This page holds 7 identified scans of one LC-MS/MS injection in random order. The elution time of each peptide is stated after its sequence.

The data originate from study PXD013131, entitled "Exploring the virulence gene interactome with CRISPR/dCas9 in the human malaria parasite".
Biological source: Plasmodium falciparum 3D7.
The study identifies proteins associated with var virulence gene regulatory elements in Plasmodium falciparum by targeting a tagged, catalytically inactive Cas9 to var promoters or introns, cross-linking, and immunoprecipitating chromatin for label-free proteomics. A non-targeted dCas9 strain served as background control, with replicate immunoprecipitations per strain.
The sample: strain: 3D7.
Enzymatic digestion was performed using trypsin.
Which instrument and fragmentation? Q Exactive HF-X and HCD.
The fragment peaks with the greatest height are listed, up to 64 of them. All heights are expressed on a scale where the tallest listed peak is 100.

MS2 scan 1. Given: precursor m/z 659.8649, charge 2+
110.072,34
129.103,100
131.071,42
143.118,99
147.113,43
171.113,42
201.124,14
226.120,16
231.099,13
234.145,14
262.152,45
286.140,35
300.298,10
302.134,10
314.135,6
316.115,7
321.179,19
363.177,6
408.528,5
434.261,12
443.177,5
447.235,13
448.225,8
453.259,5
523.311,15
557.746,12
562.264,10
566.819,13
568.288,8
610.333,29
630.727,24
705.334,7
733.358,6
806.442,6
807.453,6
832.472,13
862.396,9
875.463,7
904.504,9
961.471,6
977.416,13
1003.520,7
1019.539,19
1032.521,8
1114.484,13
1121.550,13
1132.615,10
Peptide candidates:
* VSLDNDKILSSK (confidence 99%)
Fragment matches: 129.103 (y1-H2O); 147.113 (y1); 234.145 (y2); 321.179 (y3); 434.261 (y4); 566.819 (y10²⁺); 610.333 (y11²⁺); 904.504 (y8); 1019.539 (y9); 1132.615 (y10)
tR = 37.6 min

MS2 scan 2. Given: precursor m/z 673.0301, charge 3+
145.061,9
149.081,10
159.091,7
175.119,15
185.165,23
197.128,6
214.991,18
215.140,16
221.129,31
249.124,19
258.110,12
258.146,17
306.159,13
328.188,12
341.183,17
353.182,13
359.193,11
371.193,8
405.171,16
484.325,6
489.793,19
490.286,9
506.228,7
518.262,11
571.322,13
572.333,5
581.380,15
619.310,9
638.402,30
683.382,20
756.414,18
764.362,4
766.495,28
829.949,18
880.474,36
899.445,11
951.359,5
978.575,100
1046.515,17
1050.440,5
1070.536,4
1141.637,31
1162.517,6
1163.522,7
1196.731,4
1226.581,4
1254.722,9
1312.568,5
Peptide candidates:
* SGITFEQLYPDKGPPIVR (confidence 99%)
Fragment matches: 145.061 (b2); 175.119 (y1); 197.128 (internal IT-H2O); 215.140 (internal IT); 221.129 (internal TF-CO); 249.124 (internal TF); 258.110 (internal EQ); 258.146 (b3); 341.183 (b4-H2O); 353.182 (internal EQL-H2O); 359.193 (b4); 371.193 (internal EQL); 484.325 (y4); 489.793 (y9²⁺); 506.228 (internal TFEQ); 518.262 (internal FEQL); 571.322 (y10²⁺); 581.380 (y5); 638.402 (y6); 683.382 (y12-NH3²⁺); 756.414 (y13²⁺); 766.495 (y7); 829.949 (y14²⁺); 880.474 (y15²⁺); 978.575 (y9); 1141.637 (y10); 1254.722 (y11)
tR = 66.5 min

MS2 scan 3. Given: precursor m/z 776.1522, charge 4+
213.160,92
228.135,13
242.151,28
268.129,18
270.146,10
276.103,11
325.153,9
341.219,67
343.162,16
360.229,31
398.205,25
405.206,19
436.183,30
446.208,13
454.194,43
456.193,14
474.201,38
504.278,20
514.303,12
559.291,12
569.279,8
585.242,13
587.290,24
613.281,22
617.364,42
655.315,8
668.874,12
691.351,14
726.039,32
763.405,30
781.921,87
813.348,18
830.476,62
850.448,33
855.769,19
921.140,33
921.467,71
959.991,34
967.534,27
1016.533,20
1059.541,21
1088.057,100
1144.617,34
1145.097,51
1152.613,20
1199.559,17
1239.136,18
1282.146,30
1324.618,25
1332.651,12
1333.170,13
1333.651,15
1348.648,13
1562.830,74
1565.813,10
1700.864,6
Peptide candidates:
* VIQPTSGMIGSLSMHPELANAHNVIVTER (confidence 99%)
Fragment matches: 213.160 (b2); 242.151 (internal IQ); 276.103 (internal SGM); 341.219 (b3); 343.162 (internal PTSG); 405.206 (y3); 474.201 (internal PTSGM); 504.278 (y4); 587.290 (internal PTSGMI); 617.364 (y5); 668.874 (y12²⁺); 763.405 (y21³⁺); 781.921 (y14²⁺); 830.476 (y7); 850.448 (y15²⁺); 921.140 (y26³⁺); 921.467 (y26³⁺+i); 967.534 (y8); 1059.541 (y19²⁺); 1088.057 (y20²⁺); 1152.613 (y10); 1282.146 (y24²⁺); 1332.651 (y25²⁺); 1562.830 (y14)
tR = 66.5 min

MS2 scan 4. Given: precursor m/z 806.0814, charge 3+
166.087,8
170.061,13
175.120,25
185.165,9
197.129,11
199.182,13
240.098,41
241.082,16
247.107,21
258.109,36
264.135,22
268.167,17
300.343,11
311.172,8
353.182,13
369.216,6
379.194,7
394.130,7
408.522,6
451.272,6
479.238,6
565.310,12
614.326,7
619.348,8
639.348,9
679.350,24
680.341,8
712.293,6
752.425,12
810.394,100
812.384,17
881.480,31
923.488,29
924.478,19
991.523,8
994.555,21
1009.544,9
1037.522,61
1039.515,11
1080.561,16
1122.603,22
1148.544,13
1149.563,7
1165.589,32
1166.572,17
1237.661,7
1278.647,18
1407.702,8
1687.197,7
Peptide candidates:
* EQPGLKENIELQNIMNNYIR (confidence 99%)
Fragment matches: 175.120 (y1); 240.098 (b2-H2O); 241.082 (b2-NH3); 258.109 (b2); 268.167 (internal PGL); 451.272 (y3); 565.310 (y4); 639.348 (internal PGLKEN); 679.350 (y5); 810.394 (y6); 923.488 (y7); 991.523 (b9-H2O); 1009.544 (b9); 1037.522 (y8); 1148.544 (y9-NH3); 1165.589 (y9); 1278.647 (y10); 1407.702 (y11)
tR = 75.9 min

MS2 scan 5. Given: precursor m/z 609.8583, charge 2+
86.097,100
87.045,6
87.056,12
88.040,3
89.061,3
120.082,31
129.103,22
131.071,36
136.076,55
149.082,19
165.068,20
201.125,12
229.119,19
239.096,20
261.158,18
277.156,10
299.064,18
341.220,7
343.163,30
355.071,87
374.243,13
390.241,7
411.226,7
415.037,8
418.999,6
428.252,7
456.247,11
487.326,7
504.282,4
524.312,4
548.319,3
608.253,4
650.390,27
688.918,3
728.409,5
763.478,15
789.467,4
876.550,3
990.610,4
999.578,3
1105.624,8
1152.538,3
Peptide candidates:
* IDNLIYILNK (confidence 99%)
Fragment matches: 86.097 (imm. L/I); 87.056 (imm. N); 88.040 (imm. D); 129.103 (y1-H2O); 136.076 (imm. Y); 201.125 (a2); 229.119 (b2); 261.158 (y2); 277.156 (internal IY); 341.220 (internal NLI); 343.163 (b3); 374.243 (y3); 390.241 (internal LIY); 428.252 (a4); 456.247 (b4); 487.326 (y4); 504.282 (internal NLIY); 650.390 (y5); 763.478 (y6); 876.550 (y7); 990.610 (y8); 1105.624 (y9)
tR = 73.7 min

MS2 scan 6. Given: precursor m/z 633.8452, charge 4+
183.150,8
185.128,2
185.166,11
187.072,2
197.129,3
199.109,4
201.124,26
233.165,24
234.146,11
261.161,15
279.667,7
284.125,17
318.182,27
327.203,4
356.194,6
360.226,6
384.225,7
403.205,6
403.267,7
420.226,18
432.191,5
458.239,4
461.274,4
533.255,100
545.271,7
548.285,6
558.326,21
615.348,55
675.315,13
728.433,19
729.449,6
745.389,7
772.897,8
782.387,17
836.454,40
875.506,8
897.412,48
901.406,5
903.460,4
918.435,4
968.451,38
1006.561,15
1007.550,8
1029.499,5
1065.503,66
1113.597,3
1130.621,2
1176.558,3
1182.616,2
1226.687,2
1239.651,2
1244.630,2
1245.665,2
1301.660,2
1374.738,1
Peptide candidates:
* AATGMKDPEKPIGTFLFLGPTGVGK (confidence 99%)
Fragment matches: 279.667 (y6²⁺); 318.182 (internal FLG); 360.226 (y4); 432.191 (b5); 461.274 (y5); 558.326 (y6); 615.348 (y7); 675.315 (b7); 728.433 (y8); 772.897 (b15²⁺); 875.506 (y9); 901.406 (b9); 1029.499 (b10); 1239.651 (b12)
tR = 67.9 min

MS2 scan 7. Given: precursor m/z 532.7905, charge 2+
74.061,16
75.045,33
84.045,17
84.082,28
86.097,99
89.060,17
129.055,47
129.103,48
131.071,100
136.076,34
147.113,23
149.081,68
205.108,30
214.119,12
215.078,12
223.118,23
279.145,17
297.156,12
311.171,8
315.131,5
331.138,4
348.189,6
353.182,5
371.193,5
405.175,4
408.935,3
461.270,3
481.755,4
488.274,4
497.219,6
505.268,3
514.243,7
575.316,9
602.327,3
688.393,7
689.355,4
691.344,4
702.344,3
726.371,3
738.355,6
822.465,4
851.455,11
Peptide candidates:
* VNYLNLSNK (confidence 99%)
Fragment matches: 84.082 (imm. K-NH3); 86.097 (imm. L/I); 129.103 (y1-H2O); 136.076 (imm. Y); 147.113 (y1); 214.119 (b2); 348.189 (y3); 461.270 (y4); 575.316 (y5); 688.393 (y6); 851.455 (y7)
tR = 43.5 min